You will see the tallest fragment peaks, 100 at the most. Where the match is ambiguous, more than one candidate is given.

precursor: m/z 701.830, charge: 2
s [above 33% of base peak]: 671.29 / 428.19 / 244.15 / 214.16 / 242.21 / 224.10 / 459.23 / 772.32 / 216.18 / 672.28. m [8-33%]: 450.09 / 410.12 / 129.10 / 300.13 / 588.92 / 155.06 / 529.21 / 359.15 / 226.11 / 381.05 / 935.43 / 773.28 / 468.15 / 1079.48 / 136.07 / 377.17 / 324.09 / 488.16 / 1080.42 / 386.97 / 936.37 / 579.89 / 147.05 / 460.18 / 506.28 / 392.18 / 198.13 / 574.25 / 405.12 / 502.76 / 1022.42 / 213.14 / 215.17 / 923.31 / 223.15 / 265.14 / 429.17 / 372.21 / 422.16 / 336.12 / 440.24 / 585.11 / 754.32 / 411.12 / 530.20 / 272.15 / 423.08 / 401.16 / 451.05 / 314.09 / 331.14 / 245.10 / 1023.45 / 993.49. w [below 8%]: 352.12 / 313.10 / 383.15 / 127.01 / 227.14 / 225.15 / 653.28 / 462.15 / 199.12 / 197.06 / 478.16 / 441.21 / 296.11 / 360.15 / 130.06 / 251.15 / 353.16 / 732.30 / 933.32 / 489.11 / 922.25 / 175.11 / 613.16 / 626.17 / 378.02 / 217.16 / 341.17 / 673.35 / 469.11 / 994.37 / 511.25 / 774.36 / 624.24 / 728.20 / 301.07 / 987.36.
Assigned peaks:
y1: 147.05
y2: 244.15
y3: 372.21
y4: 459.23
y5: 574.25
y6: 671.29
y6²⁺: 336.12
y7: 772.32
y8: 935.43
y9: 1022.42
y10: 1079.48
y11²⁺: 588.92
b3: 324.09
b4: 381.05
b5: 468.15
b7: 732.30
y1-H2O: 129.10
y2-H2O: 226.11
y6-H2O: 653.28
y7-H2O: 754.32
b5-H2O: 450.09
b6-H2O: 613.16
a3: 296.11
immonium Y: 136.07
y4+i: 460.18
b5+i: 469.11
y6+i: 672.28
y7+i: 773.28
y8+i: 936.37
y9+i: 1023.45
y10+i: 1080.42
Peptide call: [-17.0265]-QDPGSYTPDSKPK - high
PTMs: ammonia loss on the N-terminus
Calculated monoisotopic mass: 1401.6412 Da
Share of listed intensity explained: 43%
Backbone bonds with an ion: 11 of 12
Source protein: Membrane protein MLC1 (Mlc1, Q8VHK5)
Organism: Mus musculus
Order not fixed by the main ion series: Q1-D2

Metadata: The sample is from Mus musculus. Recorded on Orbitrap Fusion Lumos. MS2 resolution: low (0.5 m/z tolerance).